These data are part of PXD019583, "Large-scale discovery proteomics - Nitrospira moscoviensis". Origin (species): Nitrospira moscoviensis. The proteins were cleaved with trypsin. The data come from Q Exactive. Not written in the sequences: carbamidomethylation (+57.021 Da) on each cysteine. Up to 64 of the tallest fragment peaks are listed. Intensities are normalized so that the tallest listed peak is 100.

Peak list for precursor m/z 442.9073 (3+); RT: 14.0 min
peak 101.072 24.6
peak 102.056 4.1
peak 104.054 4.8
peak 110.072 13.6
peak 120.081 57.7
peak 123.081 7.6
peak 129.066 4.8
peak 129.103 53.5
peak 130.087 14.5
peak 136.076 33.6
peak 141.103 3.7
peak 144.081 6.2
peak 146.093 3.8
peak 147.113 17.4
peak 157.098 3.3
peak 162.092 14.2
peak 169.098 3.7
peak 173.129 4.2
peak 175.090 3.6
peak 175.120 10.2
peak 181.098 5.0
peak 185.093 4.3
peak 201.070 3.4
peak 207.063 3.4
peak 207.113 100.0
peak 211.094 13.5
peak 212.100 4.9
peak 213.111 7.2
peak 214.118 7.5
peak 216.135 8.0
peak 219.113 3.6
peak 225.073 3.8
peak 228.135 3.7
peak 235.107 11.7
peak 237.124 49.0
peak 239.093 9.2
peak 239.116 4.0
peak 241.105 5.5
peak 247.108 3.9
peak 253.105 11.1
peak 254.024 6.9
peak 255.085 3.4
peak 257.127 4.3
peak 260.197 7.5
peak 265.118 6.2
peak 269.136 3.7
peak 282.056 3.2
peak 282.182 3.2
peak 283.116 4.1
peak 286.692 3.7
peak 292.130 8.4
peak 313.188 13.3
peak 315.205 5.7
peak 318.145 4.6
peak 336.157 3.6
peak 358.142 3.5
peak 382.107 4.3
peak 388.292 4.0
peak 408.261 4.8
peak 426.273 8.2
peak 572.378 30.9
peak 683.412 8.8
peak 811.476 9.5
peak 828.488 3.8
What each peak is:
* 101.072 = Q immonium
* 120.081 = F immonium
* 129.103 = y1-H2O
* 130.087 = y1-NH3
* 136.076 = Y immonium
* 147.113 = y1
* 157.098 = PS-CO internal
* 185.093 = PS internal
* 207.113 = a2
* 216.135 = SK internal
* 235.107 = b2
* 237.124 = TY-CO internal
* 247.108 = TY-H2O internal
* 257.127 = QQ internal
* 260.197 = y2
* 265.118 = TY internal
* 286.692 = y5^2
* 292.130 = YQ internal
* 313.188 = PSK internal
* 318.145 = b3-H2O
* 336.157 = b3
* 388.292 = y3
* 426.273 = PSKL internal
* 572.378 = y5
* 683.412 = y6-NH3
* 811.476 = y7-NH3
* 828.488 = y7
Assignment: SFTYQQPSKLK (99%)
PTMs: none
Chemical formula: C61H95N15O18
Precursor error: +1.6 ppm
Share of listed intensity explained: 70%
Bonds covered: 7 of 10
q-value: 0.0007
From protein: Large ribosomal subunit protein bL34 (rpmH, A0A0K2G6X0)
Organism: Nitrospira moscoviensis
Order not fixed by the main ion series: S1-F2, P7-S8